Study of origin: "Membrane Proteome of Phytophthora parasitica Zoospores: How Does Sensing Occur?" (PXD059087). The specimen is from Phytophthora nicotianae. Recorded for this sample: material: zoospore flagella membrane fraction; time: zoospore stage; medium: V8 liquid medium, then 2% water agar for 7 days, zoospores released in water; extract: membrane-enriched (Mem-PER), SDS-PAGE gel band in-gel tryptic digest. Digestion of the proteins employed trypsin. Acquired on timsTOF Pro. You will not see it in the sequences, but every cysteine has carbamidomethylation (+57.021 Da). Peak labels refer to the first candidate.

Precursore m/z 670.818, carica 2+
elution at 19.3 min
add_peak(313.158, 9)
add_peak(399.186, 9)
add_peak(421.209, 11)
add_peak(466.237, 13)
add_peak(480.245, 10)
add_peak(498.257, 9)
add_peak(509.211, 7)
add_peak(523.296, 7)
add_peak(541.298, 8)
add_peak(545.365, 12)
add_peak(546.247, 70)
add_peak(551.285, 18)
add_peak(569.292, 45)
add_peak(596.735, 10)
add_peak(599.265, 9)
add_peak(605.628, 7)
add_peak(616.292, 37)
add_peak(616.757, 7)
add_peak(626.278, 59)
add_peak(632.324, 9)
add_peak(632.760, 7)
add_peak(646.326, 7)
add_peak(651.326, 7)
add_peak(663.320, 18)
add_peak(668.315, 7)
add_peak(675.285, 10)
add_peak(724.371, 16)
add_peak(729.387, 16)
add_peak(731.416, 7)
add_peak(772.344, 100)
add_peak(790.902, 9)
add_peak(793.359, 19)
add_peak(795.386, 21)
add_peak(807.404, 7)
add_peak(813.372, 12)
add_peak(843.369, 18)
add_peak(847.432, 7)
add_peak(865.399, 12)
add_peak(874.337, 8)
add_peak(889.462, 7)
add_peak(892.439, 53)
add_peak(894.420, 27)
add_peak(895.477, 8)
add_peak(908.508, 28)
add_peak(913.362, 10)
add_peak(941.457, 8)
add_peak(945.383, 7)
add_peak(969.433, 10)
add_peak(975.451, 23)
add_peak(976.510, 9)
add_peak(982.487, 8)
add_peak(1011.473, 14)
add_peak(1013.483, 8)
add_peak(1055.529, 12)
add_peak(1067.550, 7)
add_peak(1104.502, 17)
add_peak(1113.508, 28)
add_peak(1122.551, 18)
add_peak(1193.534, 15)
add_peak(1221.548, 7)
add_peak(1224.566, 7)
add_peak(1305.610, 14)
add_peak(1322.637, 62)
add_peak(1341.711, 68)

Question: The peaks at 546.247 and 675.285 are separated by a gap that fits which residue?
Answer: Gap of 129.038 observed, consistent with residue mass 129.043 for glutamate (E).

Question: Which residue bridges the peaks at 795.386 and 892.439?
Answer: The difference is 97.053, which corresponds to proline (P), residue mass 97.053.

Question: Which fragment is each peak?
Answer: {"y7": 772.344, "y5": 546.247, "b9": 892.439, "b6": 569.292, "b8": 795.386, "b6-H2O": 551.285, "b11": 1122.551, "y8": 843.369, "b11-H2O": 1104.502, "y10": 1011.473, "y6": 675.285, "b5-H2O": 480.245, "b5": 498.257, "int. ETPA": 399.186, "a6": 541.298}

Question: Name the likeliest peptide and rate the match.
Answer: VETPAAPEPTEAE
ID confidence: secure, 99%
Not ruled out: none in contention

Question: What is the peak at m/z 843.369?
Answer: The m/z 843.369 peak is y8, meaning the last 8 residues (APEPTEAE), charge 1+.

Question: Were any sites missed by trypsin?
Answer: No, none.